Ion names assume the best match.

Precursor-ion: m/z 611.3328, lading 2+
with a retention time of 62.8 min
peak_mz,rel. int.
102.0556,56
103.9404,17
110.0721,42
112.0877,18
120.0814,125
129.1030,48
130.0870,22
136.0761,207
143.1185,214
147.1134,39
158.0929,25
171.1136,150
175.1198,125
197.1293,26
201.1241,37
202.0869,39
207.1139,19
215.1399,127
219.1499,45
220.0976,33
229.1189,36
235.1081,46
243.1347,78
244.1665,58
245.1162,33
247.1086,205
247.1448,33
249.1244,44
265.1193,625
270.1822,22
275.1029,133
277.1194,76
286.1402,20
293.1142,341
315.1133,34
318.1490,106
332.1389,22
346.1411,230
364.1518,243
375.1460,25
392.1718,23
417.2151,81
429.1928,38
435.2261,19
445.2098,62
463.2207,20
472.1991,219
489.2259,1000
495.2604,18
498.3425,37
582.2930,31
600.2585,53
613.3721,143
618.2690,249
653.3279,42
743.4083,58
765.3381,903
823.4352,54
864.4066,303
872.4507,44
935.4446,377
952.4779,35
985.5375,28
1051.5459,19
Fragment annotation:
immonium E	102.0556
immonium F	120.0814
y1-H2O	129.1030
y1-NH3	130.0870
a2	143.1185
y1	147.1134
b2	171.1136
b3	270.1822
y4	495.2604
y5	582.2930
y6	653.3279
y8	823.4352
y9-NH3	935.4446
y9	952.4779
y10	1051.5459
Peptide: AVVEGLASSNFK (strong)
Mods: none
Theoretical neutral mass: 1220.6401 Da
Precursor mass error: +9.0 ppm
Matched intensity: 16%
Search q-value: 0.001
Protein: Acetyl-CoA hydrolase (ACH1, P83773)
Protein positions: 282-293
Taxon: Candida albicans
Observed mass: 1220.651 Da

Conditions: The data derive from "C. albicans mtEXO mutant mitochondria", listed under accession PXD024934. Biological source: Candida albicans. Experimental condition: material: isolated mitochondria; extract: FASP trypsin digest. Peptides were produced with trypsin as the protease. MS2 spectra: HCD, acquired on LTQ Orbitrap Elite.